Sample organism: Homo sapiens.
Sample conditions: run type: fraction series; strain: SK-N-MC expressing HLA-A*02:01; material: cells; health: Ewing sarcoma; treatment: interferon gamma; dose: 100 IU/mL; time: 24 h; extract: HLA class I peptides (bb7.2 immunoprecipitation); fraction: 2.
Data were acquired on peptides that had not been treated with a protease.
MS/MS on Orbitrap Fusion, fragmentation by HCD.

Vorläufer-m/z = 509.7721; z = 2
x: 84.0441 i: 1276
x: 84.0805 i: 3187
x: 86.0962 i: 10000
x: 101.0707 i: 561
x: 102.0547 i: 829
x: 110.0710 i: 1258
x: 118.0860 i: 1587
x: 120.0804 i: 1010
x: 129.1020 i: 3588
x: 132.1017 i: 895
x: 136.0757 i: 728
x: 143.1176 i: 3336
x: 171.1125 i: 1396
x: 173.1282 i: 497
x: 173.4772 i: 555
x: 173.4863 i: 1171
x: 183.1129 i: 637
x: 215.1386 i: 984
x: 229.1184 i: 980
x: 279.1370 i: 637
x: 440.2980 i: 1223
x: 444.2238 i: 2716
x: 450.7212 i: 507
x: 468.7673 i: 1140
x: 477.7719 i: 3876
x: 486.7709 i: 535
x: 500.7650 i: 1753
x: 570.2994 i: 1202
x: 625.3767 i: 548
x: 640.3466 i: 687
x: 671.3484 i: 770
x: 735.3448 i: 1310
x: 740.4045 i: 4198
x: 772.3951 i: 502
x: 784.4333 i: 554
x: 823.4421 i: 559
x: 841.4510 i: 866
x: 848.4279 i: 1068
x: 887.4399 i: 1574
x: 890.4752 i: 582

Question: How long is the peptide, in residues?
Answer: A total of 9 residues.

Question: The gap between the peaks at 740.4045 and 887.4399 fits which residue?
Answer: Observed difference: 147.0354. Matching residue: methionine (M) with oxidation. Residue mass: 147.0354.

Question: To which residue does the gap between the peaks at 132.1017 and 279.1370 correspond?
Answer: A residue mass of 147.0354, that of methionine (M) with oxidation, matches the observed gap of 147.0353.

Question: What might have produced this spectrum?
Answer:
1) GLLRQGDM(ox)L [near certain, 99%]

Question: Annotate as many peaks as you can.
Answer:
ion	m/z
y1	132.10
y2	279.14
y6	735.34
y7	848.43
b2	171.11
b4	440.30
b6	625.38
b7	740.40
b8	887.44
b8 2+	444.22
y2-CH4SO	215.14
y6-CH4SO	671.35
y7-CH4SO	784.43
b8-CH4SO	823.44
a2	143.12
prec-CH4SO 2+	477.77
prec-H2O 2+	500.77
immonium Q-NH3	84.04
immonium L/I	86.10
immonium Q	101.07

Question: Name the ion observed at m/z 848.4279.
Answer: The peak at m/z 848.4279 is y7: the last 7 residues (LRQGDML), charge 1+.

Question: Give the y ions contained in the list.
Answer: y1, y2, y6 and y7.

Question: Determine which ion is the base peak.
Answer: mz=86.0962; ion=immonium L/I; description=the immonium ion of leucine or isoleucine

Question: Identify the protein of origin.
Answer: Actin-related protein 2/3 complex subunit 5-like protein (ARPC5L, Q9BPX5), residues 46 to 54.